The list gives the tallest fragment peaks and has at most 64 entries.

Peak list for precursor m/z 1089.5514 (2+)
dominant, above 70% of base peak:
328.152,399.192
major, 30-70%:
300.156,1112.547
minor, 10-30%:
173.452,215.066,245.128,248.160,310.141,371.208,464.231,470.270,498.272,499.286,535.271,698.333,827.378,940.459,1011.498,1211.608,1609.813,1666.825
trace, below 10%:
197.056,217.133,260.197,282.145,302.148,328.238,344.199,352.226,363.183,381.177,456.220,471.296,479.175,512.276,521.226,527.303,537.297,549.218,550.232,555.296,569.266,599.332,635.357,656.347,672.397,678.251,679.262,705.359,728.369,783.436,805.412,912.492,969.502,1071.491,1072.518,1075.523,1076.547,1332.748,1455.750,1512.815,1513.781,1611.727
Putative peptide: (ac)-DGLALGPGPFVTALEYATDTK (85%) or other (15%)
Modifications: acetylation on the N-terminus
Chemical formula: C99H152N22O33
Calculated monoisotopic mass: 2177.0892 Da
Matched intensity: 67%
Measured neutral mass: 2177.088 Da
Stretches of unproven order: D1-G2, P7-G8, P9-F10, T20-K21
Fragment ions:
m/z 248.160: y2
m/z 363.183: y3
m/z 464.231: y4
m/z 535.271: y5
m/z 698.333: y6
m/z 827.378: y7
m/z 940.459: y8
m/z 1011.498: y9
m/z 1112.547: y10
m/z 1211.608: y11
m/z 1455.750: y13
m/z 728.369: y13(2+)
m/z 1609.813: y15
m/z 805.412: y15(2+)
m/z 1666.825: y16
m/z 215.066: b2
m/z 328.152: b3
m/z 399.192: b4
m/z 512.276: b5
m/z 197.056: b2-18
m/z 310.141: b3-18
m/z 381.177: b4-18
m/z 705.359: b8-18
m/z 300.156: a3
m/z 217.133: internal-PF-28
m/z 245.128: internal-PF
m/z 302.148: internal-GPF
m/z 344.199: internal-PFV
m/z 498.272: internal-PGPFV

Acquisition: The specimen is from Mus musculus. The study tests whether a peripheral nerve crush injury triggers dystonia-like movement in mice carrying the DYT-TOR1A knock-in mutation, compared with wild-type mice. Cortex, striatum and cerebellum from injured and naive animals were profiled by proteomics as part of a multi-omic analysis. Sample details: material: cerebral cortex; treatment: naive (no nerve injury); fraction: 5. Proteolysis was carried out with trypsin. Setup: Orbitrap Fusion, HCD.